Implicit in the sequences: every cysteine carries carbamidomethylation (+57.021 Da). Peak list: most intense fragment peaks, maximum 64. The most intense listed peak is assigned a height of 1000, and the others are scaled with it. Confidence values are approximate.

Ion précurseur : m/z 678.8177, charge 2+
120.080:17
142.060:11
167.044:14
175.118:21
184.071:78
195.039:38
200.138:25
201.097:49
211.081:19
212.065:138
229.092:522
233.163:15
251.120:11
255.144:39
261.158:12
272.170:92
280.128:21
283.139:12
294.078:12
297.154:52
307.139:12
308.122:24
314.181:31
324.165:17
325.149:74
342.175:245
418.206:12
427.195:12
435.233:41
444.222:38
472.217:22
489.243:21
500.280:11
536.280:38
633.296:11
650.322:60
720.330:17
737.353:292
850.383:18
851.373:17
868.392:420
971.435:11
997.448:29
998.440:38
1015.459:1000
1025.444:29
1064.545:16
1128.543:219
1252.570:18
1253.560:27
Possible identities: {"NNIFMSNTYPR": "99%"}
Molecular formula: C59H89N17O18S
Monoisotopic mass: 1355.6292 Da
Error: -6.2 ppm
Matched intensity: 88%
Bond coverage: 9 of 10
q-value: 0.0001
Fragment assignments: y1 (175.118), y2 (272.170), y3 (435.233), y4 (536.280), y5 (650.322), y6 (737.353), y7 (868.392), y8 (1015.459), y9 (1128.543), b2 (229.092), b3 (342.175), b4 (489.243), y2-NH3 (255.144), y3-NH3 (418.206), y5-NH3 (633.296), y6-NH3 (720.330), y7-H2O (850.383), y7-NH3 (851.373), y8-H2O (997.448), y8-NH3 (998.440), b2-H2O (211.081), b2-NH3 (212.065), b3-H2O (324.165), b3-NH3 (325.149), b4-NH3 (472.217), a2 (201.097), a3 (314.181), int. IF-CO (233.163), int. IF (261.158), immonium F (120.080)

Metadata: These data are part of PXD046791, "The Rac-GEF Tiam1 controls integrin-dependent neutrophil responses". Biological source: Mus musculus. Recorded for this sample: material: neutrophils; treatment: fMLP; bait GST-Rac1-G15A; extract: GST-Rac1-G15A pull-down, high-pH reversed-phase fractions. Proteolysis: trypsin. MS/MS on Orbitrap Fusion Lumos, fragmentation by HCD.